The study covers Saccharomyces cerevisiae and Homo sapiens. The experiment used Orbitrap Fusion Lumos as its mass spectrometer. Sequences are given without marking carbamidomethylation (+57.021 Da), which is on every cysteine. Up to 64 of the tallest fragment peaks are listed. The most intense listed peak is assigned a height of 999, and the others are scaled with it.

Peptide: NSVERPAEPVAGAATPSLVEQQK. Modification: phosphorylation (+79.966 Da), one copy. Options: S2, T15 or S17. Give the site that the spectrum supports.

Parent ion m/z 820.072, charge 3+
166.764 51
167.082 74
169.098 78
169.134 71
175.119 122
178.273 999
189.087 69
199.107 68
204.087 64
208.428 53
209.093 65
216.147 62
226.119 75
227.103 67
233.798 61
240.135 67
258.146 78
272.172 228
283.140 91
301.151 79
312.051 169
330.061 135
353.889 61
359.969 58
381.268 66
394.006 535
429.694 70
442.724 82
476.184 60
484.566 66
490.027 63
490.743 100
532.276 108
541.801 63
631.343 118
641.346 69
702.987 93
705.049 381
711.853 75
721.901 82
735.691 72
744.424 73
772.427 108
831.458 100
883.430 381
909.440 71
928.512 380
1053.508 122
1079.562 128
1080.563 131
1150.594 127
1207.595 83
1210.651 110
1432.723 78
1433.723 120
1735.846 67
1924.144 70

A modification at T15 accounts for y7+ at 831.458 and y8+ at 928.512, whereas one at S17 does not. Ion evidence (b8+ at 883.430, b10+ at 1079.562 and b11+ at 1150.594) fits T15, not S2. The residue carrying it is T15: NSVERPAEPVAGAAT(ph)PSLVEQQK.

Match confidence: 99%
Fragment assignments: y2-NH3+ 258.146 | b3-H2O+ 283.140 | b3+ 301.151 | b9++ 490.743 | y4+ 532.276 | y10-H3PO4++ 541.801 | y5+ 631.343 | y13-H3PO4++ 641.346 | y6+ 744.424 | y7+ 831.458 | b8+ 883.430 | y8+ 928.512 | b10+ 1079.562 | b10+ 13C 1080.563 | b11+ 1150.594 | b12+ 1207.595 | y12-H3PO4+ 1210.651 | b15-H3PO4+ 1432.723 | b15-H3PO4+ 13C 1433.723